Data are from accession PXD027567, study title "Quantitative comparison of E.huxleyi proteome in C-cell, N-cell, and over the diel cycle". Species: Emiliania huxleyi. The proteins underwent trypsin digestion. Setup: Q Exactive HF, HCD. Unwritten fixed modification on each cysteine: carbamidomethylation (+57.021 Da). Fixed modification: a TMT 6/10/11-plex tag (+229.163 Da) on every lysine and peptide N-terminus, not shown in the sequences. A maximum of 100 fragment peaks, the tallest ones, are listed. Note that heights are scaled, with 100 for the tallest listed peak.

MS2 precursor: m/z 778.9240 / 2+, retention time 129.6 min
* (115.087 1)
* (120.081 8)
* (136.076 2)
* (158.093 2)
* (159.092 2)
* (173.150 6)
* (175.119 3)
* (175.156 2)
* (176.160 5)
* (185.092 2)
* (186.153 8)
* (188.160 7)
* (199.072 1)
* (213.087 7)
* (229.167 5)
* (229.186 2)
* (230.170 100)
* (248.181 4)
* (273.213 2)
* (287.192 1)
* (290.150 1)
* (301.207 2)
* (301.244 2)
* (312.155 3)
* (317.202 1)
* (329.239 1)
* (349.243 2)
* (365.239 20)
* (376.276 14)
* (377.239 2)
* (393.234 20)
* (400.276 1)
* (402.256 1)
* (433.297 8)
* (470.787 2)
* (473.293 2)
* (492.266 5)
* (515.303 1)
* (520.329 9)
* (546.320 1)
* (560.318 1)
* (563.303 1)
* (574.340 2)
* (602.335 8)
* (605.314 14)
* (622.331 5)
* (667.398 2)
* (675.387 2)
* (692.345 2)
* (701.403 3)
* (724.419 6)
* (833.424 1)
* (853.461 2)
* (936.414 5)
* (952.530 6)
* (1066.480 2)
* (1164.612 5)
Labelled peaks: 230.170: whole tag; 365.239: a1; 393.234: b1; 376.276: y1; 605.314: b3; 520.329: y3; 120.081: F immonium; 433.297: y2; 724.419: y5; 952.530: y7; 1164.612: y9; 312.155: int(PDV); 853.461: y6; 136.076: Y immonium; 667.398: y4; 833.424: b5
ID: YPDVEGFSGK - near certain
Modified residues: only the fixed ones; Chemical formula: C66[13C]8H111N13[15N]2O21; Intensity explained: 66%; Backbone bonds with an ion: 8 of 9; Observed mass: 1555.833 Da
Probable co-eluting peptide: FDAEEDFAAASR/2 at m/z 779.37, with 175.119: y1; 492.266: b2; 563.303: b3; 622.331: y6; 692.345: b4; 936.414: b6; 1066.480: y10